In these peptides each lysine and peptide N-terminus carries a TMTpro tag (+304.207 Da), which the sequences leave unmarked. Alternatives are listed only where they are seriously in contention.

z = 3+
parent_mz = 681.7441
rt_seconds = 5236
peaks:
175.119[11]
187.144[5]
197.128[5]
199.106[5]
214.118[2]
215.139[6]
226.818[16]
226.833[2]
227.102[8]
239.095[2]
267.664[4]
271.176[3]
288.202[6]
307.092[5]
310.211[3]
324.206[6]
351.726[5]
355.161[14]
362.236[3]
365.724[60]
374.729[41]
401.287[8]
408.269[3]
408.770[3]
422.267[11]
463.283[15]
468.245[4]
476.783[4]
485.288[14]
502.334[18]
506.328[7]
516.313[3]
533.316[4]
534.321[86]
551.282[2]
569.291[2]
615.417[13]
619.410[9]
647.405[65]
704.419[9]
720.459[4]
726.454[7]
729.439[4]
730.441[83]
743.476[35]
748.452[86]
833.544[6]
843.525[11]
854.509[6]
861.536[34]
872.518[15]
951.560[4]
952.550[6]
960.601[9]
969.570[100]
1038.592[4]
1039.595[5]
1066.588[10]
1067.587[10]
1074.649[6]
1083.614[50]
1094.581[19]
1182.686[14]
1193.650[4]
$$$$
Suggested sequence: GTAITLVNPEQLTLLR [0.99]
Molecular formula: C85[13C]7H160N22[15N]2O27
Error: +2.2 ppm
Share of listed intensity explained: 79%
Cleavages seen: 15 of 15
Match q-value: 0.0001
Protein's organism: Bdellovibrio bacteriovorus
Measured neutral mass: 2042.210 Da
Order not fixed by the main ion series: none
Labelled peaks:
969.570: y8+
534.321: b3+
748.452: b5+
730.441: b5-H2O+
647.405: b4+
1083.614: y9+
743.476: y6+
861.536: b6+
502.334: y4+
872.518: y7+
463.283: b2+
1182.686: y10+
485.288: y8++
355.161: int. PEQ
615.417: y5+
843.525: b6-H2O+
175.119: y1+
1067.587: y9-NH3+ M+1
1066.588: y9-NH3+
960.601: b7+
619.410: a4+
401.287: y3+
227.102: int. PE
726.454: y6-NH3+
506.328: a3+
215.139: int. IT
288.202: y2+
854.509: y7-H2O+
952.550: y8-NH3+
833.544: a6+
1074.649: b8+
197.128: int. IT-H2O
187.144: int. IT-CO
199.106: int. PE-CO
468.245: int. PEQL
720.459: a5+
951.560: y8-H2O+
271.176: y2-NH3+
362.236: b1+
516.313: b3-H2O+
214.118: int. VN
569.291: int. PEQLT

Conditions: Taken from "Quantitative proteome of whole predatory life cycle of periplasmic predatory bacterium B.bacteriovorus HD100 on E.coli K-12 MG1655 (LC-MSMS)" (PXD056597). In terms of species, the sample is from Bdellovibrio bacteriovorus HD100. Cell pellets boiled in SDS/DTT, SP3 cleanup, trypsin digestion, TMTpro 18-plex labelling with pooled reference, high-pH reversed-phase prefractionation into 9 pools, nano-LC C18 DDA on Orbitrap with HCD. Sample conditions: strain: HD100 and K-12 MG1655; material: cell pellet; genotype: wild type; medium: Ca/HEPES buffer. Digestion enzyme: trypsin. Mass spectrometer used: Orbitrap Fusion Lumos.